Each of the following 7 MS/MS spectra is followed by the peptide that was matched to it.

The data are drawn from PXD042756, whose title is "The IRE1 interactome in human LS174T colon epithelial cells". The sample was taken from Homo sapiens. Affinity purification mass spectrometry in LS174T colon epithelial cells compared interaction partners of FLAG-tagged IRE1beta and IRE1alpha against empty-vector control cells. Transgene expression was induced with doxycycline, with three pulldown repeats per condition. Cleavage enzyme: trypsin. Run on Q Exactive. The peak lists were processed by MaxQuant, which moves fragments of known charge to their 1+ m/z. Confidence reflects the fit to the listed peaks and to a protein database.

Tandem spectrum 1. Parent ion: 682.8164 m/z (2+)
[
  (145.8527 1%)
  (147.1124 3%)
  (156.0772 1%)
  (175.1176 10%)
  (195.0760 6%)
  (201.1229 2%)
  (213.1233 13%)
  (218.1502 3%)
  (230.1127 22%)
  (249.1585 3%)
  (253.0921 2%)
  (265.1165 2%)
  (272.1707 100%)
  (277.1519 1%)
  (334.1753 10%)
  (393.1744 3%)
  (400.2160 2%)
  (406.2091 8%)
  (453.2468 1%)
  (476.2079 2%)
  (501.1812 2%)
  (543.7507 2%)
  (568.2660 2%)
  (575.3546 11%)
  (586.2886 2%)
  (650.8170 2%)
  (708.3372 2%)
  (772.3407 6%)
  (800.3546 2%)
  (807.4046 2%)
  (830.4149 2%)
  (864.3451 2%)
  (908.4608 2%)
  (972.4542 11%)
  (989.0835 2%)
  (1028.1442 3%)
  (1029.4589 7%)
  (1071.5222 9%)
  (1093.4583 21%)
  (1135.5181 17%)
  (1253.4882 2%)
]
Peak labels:
175.1176	y1
272.1707	y2
772.3407	y6
972.4542	y8
1135.5181	y9
568.2660	y9++
230.1127	b2
393.1744	b3
1093.4583	b9
708.3372	y6-CH4SO
807.4046	y7-CH4SO
908.4608	y8-CH4SO
1071.5222	y9-CH4SO
476.2079	b4-H2O
1029.4589	b9-CH4SO
650.8170	parent-CH4SO++
201.1229	int. TV
253.0921	int. HD
265.1165	int. YT
Top hit: TQYTVTM[+15.9949]HDPR
Probability: 98%

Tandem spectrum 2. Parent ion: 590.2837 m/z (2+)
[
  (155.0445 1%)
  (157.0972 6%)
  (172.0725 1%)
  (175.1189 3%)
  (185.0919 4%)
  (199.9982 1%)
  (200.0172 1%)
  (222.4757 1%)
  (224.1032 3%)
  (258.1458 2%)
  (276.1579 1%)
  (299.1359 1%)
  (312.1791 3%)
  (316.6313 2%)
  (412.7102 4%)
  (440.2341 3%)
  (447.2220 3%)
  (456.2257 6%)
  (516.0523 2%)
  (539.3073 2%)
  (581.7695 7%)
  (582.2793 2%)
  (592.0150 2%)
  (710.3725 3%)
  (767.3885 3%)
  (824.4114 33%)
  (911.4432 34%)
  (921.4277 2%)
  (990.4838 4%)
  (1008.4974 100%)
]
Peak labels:
175.1189	y1
312.1791	y2
440.2341	y3
539.3073	y4
710.3725	y6
767.3885	y7
824.4114	y8
412.7102	y8++
911.4432	y9
456.2257	y9++
1008.4974	y10
172.0725	b2
447.2220	y9-H2O++
990.4838	y10-H2O
155.0445	b2-NH3
581.7695	parent-NH3++
157.0972	int. PS-CO
185.0919	int. PS
299.1359	int. NPS
Top hit: GNPSGGGNVQHR
Probability: 99%

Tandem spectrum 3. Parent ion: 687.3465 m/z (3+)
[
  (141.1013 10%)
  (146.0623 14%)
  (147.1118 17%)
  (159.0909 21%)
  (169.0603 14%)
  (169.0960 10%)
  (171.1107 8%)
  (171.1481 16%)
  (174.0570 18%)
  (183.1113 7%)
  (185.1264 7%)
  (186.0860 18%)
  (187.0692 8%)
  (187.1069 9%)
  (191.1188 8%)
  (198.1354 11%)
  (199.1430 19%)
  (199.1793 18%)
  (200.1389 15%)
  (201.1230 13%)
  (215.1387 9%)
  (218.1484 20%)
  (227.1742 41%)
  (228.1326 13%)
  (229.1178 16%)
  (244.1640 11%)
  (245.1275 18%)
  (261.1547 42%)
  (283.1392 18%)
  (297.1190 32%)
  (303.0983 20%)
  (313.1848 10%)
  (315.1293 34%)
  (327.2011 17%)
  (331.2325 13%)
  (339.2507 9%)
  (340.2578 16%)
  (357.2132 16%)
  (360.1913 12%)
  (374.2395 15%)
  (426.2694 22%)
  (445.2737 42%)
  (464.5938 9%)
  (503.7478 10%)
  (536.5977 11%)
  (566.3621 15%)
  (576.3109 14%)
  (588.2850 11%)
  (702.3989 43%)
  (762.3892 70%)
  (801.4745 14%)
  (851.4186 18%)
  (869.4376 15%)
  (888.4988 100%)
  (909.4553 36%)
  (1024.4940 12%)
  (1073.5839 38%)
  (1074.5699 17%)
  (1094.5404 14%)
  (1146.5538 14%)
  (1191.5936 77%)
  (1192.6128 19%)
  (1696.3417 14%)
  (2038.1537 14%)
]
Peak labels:
147.1118	y1
261.1547	y3
374.2395	y4
445.2737	y5
576.3109	y6
762.3892	y7
909.4553	y8
1094.5404	y10
1191.5936	y11
228.1326	b2
327.2011	b3
426.2694	b4
869.4376	b8
187.1069	y2-NH3
357.2132	y4-NH3
503.7478	y9-NH3++
851.4186	b8-H2O
200.1389	a2
283.1392	int. PAN
297.1190	int. EGQ-H2O
315.1293	int. EGQ
159.0909	imm. W
Top hit: QVVVEGQEPANFWMALGGK
Probability: 99%

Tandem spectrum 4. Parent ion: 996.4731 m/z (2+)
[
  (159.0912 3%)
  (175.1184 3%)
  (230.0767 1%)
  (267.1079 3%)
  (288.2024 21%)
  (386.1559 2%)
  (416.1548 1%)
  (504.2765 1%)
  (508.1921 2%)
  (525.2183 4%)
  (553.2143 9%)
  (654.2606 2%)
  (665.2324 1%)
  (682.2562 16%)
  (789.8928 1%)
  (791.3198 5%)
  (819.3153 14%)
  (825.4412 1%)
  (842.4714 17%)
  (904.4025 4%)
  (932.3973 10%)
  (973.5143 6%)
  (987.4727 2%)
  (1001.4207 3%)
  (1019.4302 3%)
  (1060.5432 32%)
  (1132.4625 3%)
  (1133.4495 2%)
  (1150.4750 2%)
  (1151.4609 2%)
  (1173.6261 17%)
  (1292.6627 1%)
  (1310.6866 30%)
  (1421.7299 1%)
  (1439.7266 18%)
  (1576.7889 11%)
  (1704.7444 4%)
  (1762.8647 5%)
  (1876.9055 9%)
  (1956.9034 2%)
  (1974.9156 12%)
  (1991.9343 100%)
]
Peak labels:
175.1184	y1
288.2024	y2
504.2765	y4
842.4714	y7
973.5143	y8
1060.5432	y9
1173.6261	y10
1310.6866	y11
1439.7266	y12
1576.7889	y13
1762.8647	y14
1876.9055	y15
230.0767	b2
416.1548	b3
553.2143	b4
682.2562	b5
819.3153	b6
932.3973	b7
1019.4302	b8
1150.4750	b9
1704.7444	b14
825.4412	y7-NH3
1421.7299	y12-H2O
665.2324	b5-NH3
1001.4207	b8-H2O
1132.4625	b9-H2O
1133.4495	b9-NH3
525.2183	a4
654.2606	a5
791.3198	a6
904.4025	a7
987.4727	parent-H2O++
1991.9343	parent
267.1079	int. HE
159.0912	imm. W
Top hit: DNWHEHISMPLQTDLR
Probability: 99%

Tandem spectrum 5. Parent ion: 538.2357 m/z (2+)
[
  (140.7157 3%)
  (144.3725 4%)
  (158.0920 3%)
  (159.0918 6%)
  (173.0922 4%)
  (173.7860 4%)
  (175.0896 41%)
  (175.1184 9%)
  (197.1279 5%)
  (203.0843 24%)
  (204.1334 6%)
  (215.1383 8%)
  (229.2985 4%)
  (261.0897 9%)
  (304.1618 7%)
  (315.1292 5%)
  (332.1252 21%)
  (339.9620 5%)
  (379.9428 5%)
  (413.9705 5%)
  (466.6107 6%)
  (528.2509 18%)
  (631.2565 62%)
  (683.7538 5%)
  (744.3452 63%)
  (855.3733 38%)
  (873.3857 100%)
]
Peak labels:
175.1184	y1
304.1618	y2
528.2509	y4
631.2565	y5
744.3452	y6
873.3857	y7
203.0843	b2
332.1252	b3
158.0920	y1-NH3
855.3733	y7-H2O
175.0896	a2
261.0897	int. ME
Top hit: AMELCSHER
Probability: 99%

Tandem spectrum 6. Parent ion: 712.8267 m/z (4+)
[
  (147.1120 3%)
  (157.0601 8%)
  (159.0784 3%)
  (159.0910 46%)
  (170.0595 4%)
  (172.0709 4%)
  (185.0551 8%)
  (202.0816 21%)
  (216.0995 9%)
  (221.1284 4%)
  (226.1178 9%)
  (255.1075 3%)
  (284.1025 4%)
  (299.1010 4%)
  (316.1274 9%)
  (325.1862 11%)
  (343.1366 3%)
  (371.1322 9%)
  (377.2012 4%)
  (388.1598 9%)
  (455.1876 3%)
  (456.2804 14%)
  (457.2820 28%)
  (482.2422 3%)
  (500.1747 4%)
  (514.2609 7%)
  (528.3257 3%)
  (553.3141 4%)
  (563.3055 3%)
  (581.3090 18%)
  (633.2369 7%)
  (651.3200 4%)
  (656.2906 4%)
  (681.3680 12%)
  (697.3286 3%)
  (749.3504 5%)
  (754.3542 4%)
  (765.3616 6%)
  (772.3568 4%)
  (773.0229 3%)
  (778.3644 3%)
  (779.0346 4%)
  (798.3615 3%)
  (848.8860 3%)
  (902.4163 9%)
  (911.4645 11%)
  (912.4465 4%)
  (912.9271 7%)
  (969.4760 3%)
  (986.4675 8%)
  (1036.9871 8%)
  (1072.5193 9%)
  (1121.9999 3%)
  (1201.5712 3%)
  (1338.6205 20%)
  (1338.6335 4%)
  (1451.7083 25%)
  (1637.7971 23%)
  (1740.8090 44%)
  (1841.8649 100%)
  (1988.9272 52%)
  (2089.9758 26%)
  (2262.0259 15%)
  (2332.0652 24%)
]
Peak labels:
147.1120	y1
377.2012	y3
514.2609	y4
651.3200	y5
765.3616	y6
902.4163	y7
1072.5193	y9
1201.5712	y10
1338.6335	y11
1451.7083	y12
1637.7971	y14
1740.8090	y15
1841.8649	y16
1988.9272	y17
2089.9758	y18
697.3286	y18+++
754.3542	y20+++
2332.0652	y21
202.0816	b2
388.1598	b3
912.9271	y16-NH3++
986.4675	y17-NH3++
1036.9871	y18-NH3++
185.0551	b2-NH3
371.1322	b3-NH3
500.1747	b4-NH3
172.0709	int. GN
316.1274	int. WE
159.0910	imm. W
Top hit: SNWEAGNTFTCSVLHEGLHNHHTEK
Probability: 99%

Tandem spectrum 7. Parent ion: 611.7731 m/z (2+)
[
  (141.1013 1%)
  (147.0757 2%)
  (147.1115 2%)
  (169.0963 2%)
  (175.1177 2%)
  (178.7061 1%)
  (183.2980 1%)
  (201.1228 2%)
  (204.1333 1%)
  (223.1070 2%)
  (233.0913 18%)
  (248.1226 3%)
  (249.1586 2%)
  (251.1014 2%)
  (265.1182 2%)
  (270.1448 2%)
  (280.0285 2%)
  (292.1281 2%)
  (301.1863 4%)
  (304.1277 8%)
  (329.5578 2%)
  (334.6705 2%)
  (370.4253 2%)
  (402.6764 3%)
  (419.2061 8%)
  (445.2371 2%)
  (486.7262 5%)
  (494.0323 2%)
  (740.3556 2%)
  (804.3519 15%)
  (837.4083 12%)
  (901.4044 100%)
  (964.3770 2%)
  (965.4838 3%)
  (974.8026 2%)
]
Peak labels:
147.1115	y1
204.1333	y2
301.1863	y3
445.2371	y5
804.3519	y8
402.6764	y8++
901.4044	y9
486.7262	y10++
251.1014	b2
740.3556	y8-CH4SO
837.4083	y9-CH4SO
233.0913	b2-H2O
304.1277	b3-H2O
223.1070	a2
141.1013	int. AP-CO
169.0963	int. AP
Top hit: YSAPPM[+15.9949]DGSPGK
Probability: 99%